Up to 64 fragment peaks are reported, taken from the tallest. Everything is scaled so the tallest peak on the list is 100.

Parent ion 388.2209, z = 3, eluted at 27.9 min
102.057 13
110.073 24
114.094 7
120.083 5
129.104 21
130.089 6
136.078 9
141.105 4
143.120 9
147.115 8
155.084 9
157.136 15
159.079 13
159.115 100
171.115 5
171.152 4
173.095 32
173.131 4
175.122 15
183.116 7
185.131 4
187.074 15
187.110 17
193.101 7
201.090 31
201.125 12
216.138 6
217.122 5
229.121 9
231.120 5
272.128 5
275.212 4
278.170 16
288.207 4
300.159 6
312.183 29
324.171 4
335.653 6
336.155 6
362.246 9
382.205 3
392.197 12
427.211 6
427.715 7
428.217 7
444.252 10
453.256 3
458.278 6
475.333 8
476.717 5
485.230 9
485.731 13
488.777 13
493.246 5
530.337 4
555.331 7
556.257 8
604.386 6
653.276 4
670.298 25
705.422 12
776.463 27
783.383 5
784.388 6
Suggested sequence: SVAEATELSKK
Assignment confidence: 99%
Formula: C49H87N13O19
Calculated monoisotopic mass: 1161.6241 Da
Bond coverage: 8 of 10
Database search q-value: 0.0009
Protein: HU family DNA-binding protein (hbs, A0A1D2JWY2)
Protein positions: 10-20
Neutral mass: 1161.641 Da
Specificity: one end was not made by the enzyme
Fragment assignments:
147.115: y1
275.212: y2
362.246: y3
475.333: y4
705.422: y6
776.463: y7
453.256: y8++
488.777: y9++
187.110: b2
129.104: y1-H2O
130.089: y1-NH3
444.252: y8-H2O++
159.115: a2
272.128: internal AEA
300.159: internal VAE
102.057: Imm-E

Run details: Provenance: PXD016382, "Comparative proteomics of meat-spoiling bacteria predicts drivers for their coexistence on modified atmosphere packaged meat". The sample: material: bacterial cells; medium: meat simulation medium; time: exponential growth phase. The protease here was trypsin. The peptide ions were fragmented by HCD; the mass spectrometer was Q Exactive HF-X.